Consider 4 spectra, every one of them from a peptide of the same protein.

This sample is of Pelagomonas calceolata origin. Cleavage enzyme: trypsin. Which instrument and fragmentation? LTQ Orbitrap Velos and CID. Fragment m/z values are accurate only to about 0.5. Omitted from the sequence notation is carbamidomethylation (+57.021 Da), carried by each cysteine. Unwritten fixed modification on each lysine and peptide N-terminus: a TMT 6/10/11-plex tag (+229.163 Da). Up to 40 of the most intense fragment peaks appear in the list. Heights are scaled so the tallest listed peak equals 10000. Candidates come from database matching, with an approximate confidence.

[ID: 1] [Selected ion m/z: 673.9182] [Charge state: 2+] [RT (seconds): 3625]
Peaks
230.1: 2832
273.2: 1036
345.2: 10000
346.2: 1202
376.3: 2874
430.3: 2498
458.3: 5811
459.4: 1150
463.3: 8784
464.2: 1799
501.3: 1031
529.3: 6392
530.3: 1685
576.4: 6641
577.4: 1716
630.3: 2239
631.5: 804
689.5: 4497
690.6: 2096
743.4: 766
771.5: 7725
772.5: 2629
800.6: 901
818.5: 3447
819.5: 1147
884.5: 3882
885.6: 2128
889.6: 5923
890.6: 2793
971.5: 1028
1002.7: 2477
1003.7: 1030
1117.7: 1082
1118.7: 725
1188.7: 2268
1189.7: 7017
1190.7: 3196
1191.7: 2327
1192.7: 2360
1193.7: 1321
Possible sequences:
1. DIAELISK, 99%
Annotation:
345.2	b(1)
463.3	y(2)
771.5	b(5)
576.4	y(3)
529.3	b(3)
889.6	y(6)
458.3	b(2)
689.5	y(4)
884.5	b(6)
818.5	y(5)
376.3	y(1)
890.6	y(6)+i
772.5	b(5)+i
430.3	a(2)
1002.7	y(7)
630.3	a(4)
885.6	b(6)+i
690.6	y(4)+i
464.2	y(2)+i
577.4	y(3)+i
530.3	b(3)+i
459.4	b(2)+i
819.5	y(5)+i
501.3	a(3)
1003.7	y(7)+i
971.5	b(7)
800.6	y(5)-H2O
743.4	a(5)

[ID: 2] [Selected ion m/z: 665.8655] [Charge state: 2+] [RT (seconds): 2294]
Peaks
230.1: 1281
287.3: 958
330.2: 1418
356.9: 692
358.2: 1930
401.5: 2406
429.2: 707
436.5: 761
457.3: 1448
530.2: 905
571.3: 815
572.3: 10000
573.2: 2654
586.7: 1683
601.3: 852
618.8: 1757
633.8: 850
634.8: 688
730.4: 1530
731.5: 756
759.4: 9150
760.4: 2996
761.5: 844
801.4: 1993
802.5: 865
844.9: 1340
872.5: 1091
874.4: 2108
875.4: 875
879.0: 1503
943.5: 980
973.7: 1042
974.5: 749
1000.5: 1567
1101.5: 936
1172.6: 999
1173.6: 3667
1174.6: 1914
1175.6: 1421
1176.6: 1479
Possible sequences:
1. GAVDSAAAAGVGR, 99%
Annotation:
572.3	b(4)
759.4	y(9)
760.4	y(9)+i
573.2	b(4)+i
874.4	y(10)
801.4	b(7)
358.2	b(2)
1000.5	b(10)
730.4	b(6)
457.3	b(3)
330.2	a(2)
872.5	b(8)
973.7	y(11)
943.5	b(9)
287.3	b(1)
530.2	y(6)
875.4	y(10)+i
802.5	b(7)+i
601.3	y(7)
731.5	b(6)+i
974.5	y(11)+i
429.2	a(3)

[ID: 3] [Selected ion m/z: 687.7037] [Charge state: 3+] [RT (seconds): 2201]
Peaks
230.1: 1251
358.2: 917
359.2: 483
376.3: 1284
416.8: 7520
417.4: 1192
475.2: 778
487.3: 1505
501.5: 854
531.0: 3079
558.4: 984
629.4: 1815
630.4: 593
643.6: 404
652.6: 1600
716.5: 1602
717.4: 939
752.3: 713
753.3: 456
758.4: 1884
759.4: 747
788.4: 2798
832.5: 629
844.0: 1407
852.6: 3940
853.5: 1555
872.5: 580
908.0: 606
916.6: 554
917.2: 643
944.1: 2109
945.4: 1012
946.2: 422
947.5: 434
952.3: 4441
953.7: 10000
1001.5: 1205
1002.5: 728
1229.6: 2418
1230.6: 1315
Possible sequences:
1. QEAAENELDVSNRK, 99%
Annotation:
416.8	y(5)^2
852.6	y(13)^2
531.0	y(7)^2
1229.6	b(9)
758.4	b(5)
629.4	b(4)
716.5	y(4)-NH3
652.6	y(9)^2
487.3	b(2)
1230.6	b(9)+i
376.3	y(1)
1001.5	b(7)
558.4	b(3)
717.4	y(4)-NH3+i
358.2	b(1)
501.5	b(7)^2
759.4	b(5)+i
1002.5	b(7)+i
752.3	y(11)^2
832.5	y(5)
630.4	b(4)+i
872.5	b(6)
947.5	y(6)
643.6	y(9)-H2O^2

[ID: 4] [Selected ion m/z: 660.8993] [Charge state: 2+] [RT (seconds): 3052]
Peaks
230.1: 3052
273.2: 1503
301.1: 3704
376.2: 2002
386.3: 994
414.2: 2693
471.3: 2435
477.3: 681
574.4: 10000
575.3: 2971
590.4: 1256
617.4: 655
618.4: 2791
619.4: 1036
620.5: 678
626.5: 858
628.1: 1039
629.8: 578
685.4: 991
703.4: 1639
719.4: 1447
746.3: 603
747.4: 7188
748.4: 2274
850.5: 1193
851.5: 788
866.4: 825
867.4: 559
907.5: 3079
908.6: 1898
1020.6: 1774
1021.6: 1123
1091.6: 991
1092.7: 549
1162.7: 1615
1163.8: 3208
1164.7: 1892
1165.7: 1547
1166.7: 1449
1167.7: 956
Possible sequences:
1. ALGFEPTK, 99%
Annotation:
574.4	y(3)
747.4	b(5)
301.1	b(1)
907.5	y(6)
575.3	y(3)+i
618.4	b(4)
414.2	b(2)
471.3	b(3)
748.4	b(5)+i
376.2	y(1)
908.6	y(6)+i
1020.6	y(7)
703.4	y(4)
273.2	a(1)
719.4	a(5)
590.4	a(4)
850.5	y(5)
1021.6	y(7)+i
619.4	b(4)+i
386.3	a(2)
685.4	y(4)-H2O
851.5	y(5)+i
477.3	y(2)

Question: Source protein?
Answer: NAD-dependent epimerase/dehydratase domain-containing protein (PCAL00307_LOCUS16450, A0A7S4A1T3).

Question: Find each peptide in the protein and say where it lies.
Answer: DIAELISK (345-352), QEAAENELDVSNRK (366-379), ALGFEPTK (382-389), GAVDSAAAAGVGR (436-448).

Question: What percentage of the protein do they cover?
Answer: 43 of 448 residues, which is 10%.